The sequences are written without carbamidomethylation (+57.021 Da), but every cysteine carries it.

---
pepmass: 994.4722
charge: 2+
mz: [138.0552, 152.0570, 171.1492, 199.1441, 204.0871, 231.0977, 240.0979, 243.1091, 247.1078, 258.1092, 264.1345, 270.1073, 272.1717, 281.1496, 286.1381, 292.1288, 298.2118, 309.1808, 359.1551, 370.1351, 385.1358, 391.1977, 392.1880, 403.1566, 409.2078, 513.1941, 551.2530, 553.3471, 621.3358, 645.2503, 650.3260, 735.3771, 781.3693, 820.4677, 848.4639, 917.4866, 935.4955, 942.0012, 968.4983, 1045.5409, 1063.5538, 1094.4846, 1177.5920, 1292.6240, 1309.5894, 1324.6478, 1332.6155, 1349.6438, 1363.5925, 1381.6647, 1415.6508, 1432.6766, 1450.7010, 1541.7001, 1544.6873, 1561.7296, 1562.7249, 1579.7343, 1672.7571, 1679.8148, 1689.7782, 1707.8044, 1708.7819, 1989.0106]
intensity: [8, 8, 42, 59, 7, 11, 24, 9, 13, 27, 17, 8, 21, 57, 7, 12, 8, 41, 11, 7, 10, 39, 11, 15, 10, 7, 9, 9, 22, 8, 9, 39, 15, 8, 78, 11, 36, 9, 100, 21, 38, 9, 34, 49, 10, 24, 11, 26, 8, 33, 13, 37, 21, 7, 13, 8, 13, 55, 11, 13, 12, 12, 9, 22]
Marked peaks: 281.1496 [y2 +YV], 409.2078 [y3 +Q], 199.1441 [b2 +VV], 298.2118 [b3 +V], 621.3358 [b6 +GEH], 735.3771 [b7 +N], 848.4639 [b8 +L], 935.4955 [b9 +S], 1063.5538 [b10 +Q], 1177.5920 [b11 +N], 1292.6240 [b12 +D], 1349.6438 [b13 +G], 1450.7010 [b14 +T], 1579.7343 [b15 +E], 1707.8044 [b16 +Q], 391.1977 [y3-18], 917.4866 [b9-18], 1045.5409 [b10-18], 1332.6155 [b13-17], 1432.6766 [b14-18], 1561.7296 [b15-18], 781.3693 [b15-18^2], 1689.7782 [b16-18], 171.1492 [a2], 820.4677 [a8], 231.0977 [internal-TE], 240.0979 [internal-EQ-18], 243.1091 [internal-QN], 258.1092 [internal-EQ], 264.1345 [internal-QY-28], 286.1381 [internal-VGE], 292.1288 [internal-QY], 359.1551 [internal-TEQ], 1562.7249 [b15-18 isotope]
Candidate sequences:
1. VVVGEHNLSQNDGTEQYV	99%
Modified residues: none; Theoretical neutral mass: 1986.9283 Da; Precursor error: +0.8 ppm; Matched intensity: 65%; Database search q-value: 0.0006; Protein match: Chymotrypsin-like elastase family member 1 (Cela1, Q91X79); Residues: 81-98; Observed mass: 1986.930 Da; Stretches of unproven order: G4-H6, Y17-V18

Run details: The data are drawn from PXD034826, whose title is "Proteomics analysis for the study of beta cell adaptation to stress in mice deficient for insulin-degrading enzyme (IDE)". In terms of species, the sample is from Mus musculus. Protease for the digest: trypsin. Run on timsTOF. Fragment peaks have been charge-reduced to 1+ wherever their charge could be determined.